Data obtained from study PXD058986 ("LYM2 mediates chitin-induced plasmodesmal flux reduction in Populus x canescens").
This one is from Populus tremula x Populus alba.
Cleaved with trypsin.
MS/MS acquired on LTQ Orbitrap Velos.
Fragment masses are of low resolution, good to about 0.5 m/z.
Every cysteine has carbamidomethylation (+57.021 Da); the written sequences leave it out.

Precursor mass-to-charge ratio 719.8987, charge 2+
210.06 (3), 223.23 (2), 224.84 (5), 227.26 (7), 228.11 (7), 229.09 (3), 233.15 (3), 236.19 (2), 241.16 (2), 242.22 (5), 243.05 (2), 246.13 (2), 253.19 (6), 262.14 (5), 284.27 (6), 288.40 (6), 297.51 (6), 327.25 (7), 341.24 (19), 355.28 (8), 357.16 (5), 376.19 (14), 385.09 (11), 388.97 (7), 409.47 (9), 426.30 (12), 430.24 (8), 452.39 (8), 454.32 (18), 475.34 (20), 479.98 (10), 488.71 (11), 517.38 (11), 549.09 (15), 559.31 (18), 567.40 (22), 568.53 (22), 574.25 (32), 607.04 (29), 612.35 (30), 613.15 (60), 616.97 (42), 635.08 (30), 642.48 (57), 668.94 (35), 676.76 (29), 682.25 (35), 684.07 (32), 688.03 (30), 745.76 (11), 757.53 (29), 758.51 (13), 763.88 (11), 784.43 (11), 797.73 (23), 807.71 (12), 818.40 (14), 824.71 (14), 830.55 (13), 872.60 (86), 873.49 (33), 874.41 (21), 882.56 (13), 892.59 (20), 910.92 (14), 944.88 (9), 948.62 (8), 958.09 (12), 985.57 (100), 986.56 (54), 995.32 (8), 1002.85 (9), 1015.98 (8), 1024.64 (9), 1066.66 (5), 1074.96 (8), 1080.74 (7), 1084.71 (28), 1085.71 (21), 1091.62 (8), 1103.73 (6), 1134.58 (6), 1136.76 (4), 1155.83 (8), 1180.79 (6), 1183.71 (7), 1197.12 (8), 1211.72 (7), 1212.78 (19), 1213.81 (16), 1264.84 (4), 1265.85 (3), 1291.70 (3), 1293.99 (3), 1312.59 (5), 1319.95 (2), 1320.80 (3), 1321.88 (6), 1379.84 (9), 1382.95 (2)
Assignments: 288.40 -> y2 +LR; 430.24 -> y4 +AA; 642.48 -> y6 +PD; 757.53 -> y7 +D; 872.60 -> y8 +D; 985.57 -> y9 +L; 1084.71 -> y10 +V; 1155.83 -> y11 +A; 1212.78 -> y12 +G; 607.04 -> y12++; 227.26 -> b2 +LL; 284.27 -> b3 +G; 355.28 -> b4 +A; 454.32 -> b5 +V; 567.40 -> b6 +L; 797.73 -> b8 +DD; 1080.74 -> b11 +PDA; 1264.84 -> b13 +AL; 341.24 -> y3-H2O; 1066.66 -> y10-H2O; 327.25 -> a4; 426.30 -> a5; 758.51 -> y7 M+1; 873.49 -> y8 M+1; 986.56 -> y9 M+1; 1085.71 -> y10 M+1; 1213.81 -> y12 M+1; 1265.85 -> b13 M+1
Putative peptide: LLGAVLDDPDAALR, secure, 99%
Calculated monoisotopic mass: 1437.7827 Da | Error: +0.1 ppm | Bond coverage: 11 of 13 | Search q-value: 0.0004